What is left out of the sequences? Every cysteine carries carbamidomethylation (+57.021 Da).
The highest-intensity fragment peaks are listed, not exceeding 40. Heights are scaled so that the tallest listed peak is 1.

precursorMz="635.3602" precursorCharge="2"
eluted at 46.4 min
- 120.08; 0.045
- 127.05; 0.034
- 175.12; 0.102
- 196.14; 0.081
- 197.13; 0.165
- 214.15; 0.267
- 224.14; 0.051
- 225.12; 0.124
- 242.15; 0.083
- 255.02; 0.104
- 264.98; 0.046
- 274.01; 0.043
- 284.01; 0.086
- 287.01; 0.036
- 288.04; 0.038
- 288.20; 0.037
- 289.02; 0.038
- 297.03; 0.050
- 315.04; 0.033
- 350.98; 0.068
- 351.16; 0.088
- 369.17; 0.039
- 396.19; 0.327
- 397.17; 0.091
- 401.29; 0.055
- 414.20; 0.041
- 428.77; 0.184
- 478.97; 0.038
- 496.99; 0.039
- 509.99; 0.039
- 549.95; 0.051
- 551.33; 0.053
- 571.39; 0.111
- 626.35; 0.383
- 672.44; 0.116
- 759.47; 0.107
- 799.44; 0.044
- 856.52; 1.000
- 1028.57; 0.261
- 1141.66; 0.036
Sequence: QLGDPSTGLLIR (99%)
PTMs: none; Molecular formula: C55H96N16O18; Calculated mass: 1268.7089 Da; Precursor mass error: -2.4 ppm; Explained intensity: 73%; Cleavages seen: 9 of 11; Protein: tRNA 2'-phosphotransferase 1 (TRPT1, Q86TN4); Protein's organism: Homo sapiens; Observed mass: 1268.706 Da; Residues the ladder does not order: G3-D4, G8-L9
Matched peaks:
- 120.08; 0.045 <?>
- 127.05; 0.034 <?>
- 175.12; 0.102 <y1>
- 196.14; 0.081 <?>
- 197.13; 0.165 <?>
- 214.15; 0.267 <a2>
- 224.14; 0.051 <b2-H2O>
- 225.12; 0.124 <b2-NH3>
- 242.15; 0.083 <b2>
- 255.02; 0.104 <?>
- 264.98; 0.046 <?>
- 274.01; 0.043 <?>
- 284.01; 0.086 <?>
- 287.01; 0.036 <?>
- 288.04; 0.038 <?>
- 288.20; 0.037 <y2>
- 289.02; 0.038 <?>
- 297.03; 0.050 <?>
- 315.04; 0.033 <?>
- 350.98; 0.068 <?>
- 351.16; 0.088 <?>
- 369.17; 0.039 <?>
- 396.19; 0.327 <b4-H2O>
- 397.17; 0.091 <b4-NH3>
- 401.29; 0.055 <y3>
- 414.20; 0.041 <b4>
- 428.77; 0.184 <y8 2+>
- 478.97; 0.038 <?>
- 496.99; 0.039 <?>
- 509.99; 0.039 <?>
- 549.95; 0.051 <?>
- 551.33; 0.053 <?>
- 571.39; 0.111 <y5>
- 626.35; 0.383 <parent-H2O 2+>
- 672.44; 0.116 <y6>
- 759.47; 0.107 <y7>
- 799.44; 0.044 <?>
- 856.52; 1.000 <y8>
- 1028.57; 0.261 <y10>
- 1141.66; 0.036 <y11>

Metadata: The sample analysed here came from Homo sapiens. The fragments were produced by HCD.